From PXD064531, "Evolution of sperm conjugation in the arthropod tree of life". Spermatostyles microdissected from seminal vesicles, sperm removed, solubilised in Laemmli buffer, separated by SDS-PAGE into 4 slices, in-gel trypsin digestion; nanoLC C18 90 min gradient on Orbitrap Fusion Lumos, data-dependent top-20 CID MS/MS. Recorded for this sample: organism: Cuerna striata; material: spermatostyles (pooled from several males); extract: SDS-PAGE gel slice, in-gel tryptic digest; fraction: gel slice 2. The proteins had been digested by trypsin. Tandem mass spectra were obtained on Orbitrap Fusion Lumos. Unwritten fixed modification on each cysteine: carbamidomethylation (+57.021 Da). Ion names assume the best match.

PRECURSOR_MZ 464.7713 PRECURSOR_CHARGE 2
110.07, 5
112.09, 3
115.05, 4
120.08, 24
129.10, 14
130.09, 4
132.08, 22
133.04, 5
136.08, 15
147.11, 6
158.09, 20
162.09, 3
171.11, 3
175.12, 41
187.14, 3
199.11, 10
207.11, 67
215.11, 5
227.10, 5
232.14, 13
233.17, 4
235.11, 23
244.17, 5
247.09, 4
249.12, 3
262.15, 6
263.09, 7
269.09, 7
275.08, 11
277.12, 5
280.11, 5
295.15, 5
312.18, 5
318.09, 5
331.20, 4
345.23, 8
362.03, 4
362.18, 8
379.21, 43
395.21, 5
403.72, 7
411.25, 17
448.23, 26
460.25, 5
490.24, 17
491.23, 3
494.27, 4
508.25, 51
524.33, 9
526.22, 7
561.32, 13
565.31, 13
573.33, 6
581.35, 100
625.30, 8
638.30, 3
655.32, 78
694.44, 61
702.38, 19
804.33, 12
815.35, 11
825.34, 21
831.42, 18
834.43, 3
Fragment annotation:
175.12	y_1
312.18	y_2
411.25	y_3
524.33	y_4
581.35	y_5
694.44	y_6
235.11	b_2
158.09	y_1-NH3
295.15	y_2-NH3
207.11	a_2
110.07	H immonium
112.09	R-NH3 immonium
120.08	F immonium
Best match: SFIGIVHR
P(correct): 0.99
Next best: -
Mods: none
Monoisotopic mass: 927.5290 Da
Backbone bonds with an ion: 6 of 7
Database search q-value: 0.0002
Order taken from the database: S1-F2
Probable second peptide in the scan: NCFEFGR, 2+, precursor 465.20. Ions: y_2 232.14, b_2 275.08, y_3 379.21, y_4 508.25, y_5 655.32, y_6 815.35